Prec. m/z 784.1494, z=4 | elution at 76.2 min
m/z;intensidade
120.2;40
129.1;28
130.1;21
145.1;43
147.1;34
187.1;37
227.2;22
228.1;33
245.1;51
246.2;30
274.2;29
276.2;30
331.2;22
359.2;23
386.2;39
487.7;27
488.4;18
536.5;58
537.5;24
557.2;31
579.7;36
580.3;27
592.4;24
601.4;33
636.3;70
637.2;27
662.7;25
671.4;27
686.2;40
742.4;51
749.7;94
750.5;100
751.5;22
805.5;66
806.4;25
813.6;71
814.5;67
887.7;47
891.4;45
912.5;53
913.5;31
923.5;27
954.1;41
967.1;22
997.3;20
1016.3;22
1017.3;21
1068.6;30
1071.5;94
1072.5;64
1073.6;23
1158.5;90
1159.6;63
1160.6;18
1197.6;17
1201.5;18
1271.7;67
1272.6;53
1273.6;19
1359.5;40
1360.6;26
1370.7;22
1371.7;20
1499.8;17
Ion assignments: 147.1 is y1, 359.2 is y3, 487.7 is y8^2, 1071.5 is y9, 536.5 is y9^2, 1158.5 is y10, 1271.7 is y11, 1370.7 is y12, 967.1 is y18^2, 891.4 is y25^3, 997.3 is y28^3, 145.1 is b2, 274.2 is b3, 331.2 is b4, 1201.5 is b12, 601.4 is b12^2, 1359.5 is b14, 129.1 is y1-18, 228.1 is y2-18, 671.4 is b14-18^2, 592.4 is y16^3 or b12-18^2, 1016.3 is b10 or y29^3, 120.2 is imm F, 1072.5 is y9 iso1, 1159.6 is y10 iso1, 1272.6 is y11 iso1, 1360.6 is b14 iso1, 1371.7 is y12 iso1
Putative peptide: SGEGMGIRLDNASAFQ[Deamidated]GAVISPHYDSLLVK
Estimated probability: 50%
Alternatives: SGEGMGIRLDNASAFQGAVISPHYDSLLVK at M+1 (30%)

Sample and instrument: Protein cleavage by trypsin. Acquisition: HCD on Orbitrap Fusion. MS2 resolution: low (0.5 m/z tolerance).